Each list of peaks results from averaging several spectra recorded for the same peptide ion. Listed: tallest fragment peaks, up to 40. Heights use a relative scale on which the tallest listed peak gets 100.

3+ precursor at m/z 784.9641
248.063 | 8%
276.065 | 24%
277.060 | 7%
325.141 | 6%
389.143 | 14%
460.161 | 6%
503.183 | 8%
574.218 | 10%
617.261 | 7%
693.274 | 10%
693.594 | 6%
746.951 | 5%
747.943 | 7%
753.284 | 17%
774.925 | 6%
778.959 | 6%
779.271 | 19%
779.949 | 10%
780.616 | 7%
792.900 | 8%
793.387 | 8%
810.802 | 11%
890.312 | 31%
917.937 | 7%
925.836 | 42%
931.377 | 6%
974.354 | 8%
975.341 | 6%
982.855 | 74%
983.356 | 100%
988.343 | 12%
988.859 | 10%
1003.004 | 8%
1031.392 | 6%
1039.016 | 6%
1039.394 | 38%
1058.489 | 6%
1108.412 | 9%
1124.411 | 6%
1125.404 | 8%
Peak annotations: 617.261 = y4 | 753.284 = y11++ | 890.312 = y13++ | 925.836 = y14++ | 982.855 = y15++ | 1039.394 = y16++ | 693.274 = y16+++ | 276.065 = b2 | 389.143 = b3 | 503.183 = b4 | 574.218 = b5 | 1108.412 = b9 | 974.354 = y15-NH3++ | 248.063 = a2 | 779.271 = precursor-NH3+++ | 983.356 = y15++ isotope
Matches:
1. DC(+57.02)INAC(+57.02)NPYHEC(+57.02)SDYC(+57.02)FK (good)
Calculated mass: 2351.8704 Da
Matched intensity: 71%
Order taken from the database: D1-C2, C6-N7, P8-Y9, H10-D14, Y15-K18

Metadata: The sample comes from Zea mays. The technique used to fragment the peptides was CID.